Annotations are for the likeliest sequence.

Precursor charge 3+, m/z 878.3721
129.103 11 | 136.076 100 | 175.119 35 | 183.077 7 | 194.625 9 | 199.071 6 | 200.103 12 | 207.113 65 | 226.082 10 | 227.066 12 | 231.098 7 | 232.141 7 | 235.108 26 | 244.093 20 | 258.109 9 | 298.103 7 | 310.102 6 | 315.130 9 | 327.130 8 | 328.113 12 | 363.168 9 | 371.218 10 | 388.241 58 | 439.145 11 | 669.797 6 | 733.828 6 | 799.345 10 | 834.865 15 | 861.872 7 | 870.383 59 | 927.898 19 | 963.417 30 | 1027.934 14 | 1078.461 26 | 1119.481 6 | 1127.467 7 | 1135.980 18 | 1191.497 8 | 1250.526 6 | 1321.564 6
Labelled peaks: 175.119 -> y_1 +R; 388.241 -> y_3 +GR; 194.625 -> y_3^2; 669.797 -> y_11^2; 733.828 -> y_12^2 +Q; 799.345 -> y_13^2 +M; 834.865 -> y_14^2 +A; 870.383 -> y_15^2 +A; 927.898 -> y_16^2 +D; 963.417 -> y_17^2 +A; 1027.934 -> y_18^2 +E; 1078.461 -> y_19^2 +T; 1135.980 -> y_20^2 +D; 235.108 -> b_2 +YA; 363.168 -> b_3 +Q; 371.218 -> y_3-NH3; 1119.481 -> y_9-NH3; 1250.526 -> y_10-NH3; 1321.564 -> y_11-NH3; 861.872 -> y_15-NH3^2; 1127.467 -> y_20-NH3^2; 1191.497 -> y_21-NH3^2; 207.113 -> a_2; 200.103 -> int AQ; 231.098 -> int TE; 244.093 -> int QD; 258.109 -> int ADA; 315.130 -> int AQD; 136.076 -> imm Y
Best candidate: YAQDTEADAAMQAMNNEEFDGRR
Conf.: 0.99
Other contenders: none
Molecular formula: C106H161N33O42S2; Error: +1.0 ppm; Matched intensity: 86%; Bond coverage: 13 of 22; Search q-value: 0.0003; Neutral mass: 2632.094 Da

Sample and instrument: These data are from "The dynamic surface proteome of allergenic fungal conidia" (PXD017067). Conditions of this sample: organism: Alternaria alternata; material: resting conidia. Proteolysis: trypsin. The mass spectrometer was Q Exactive.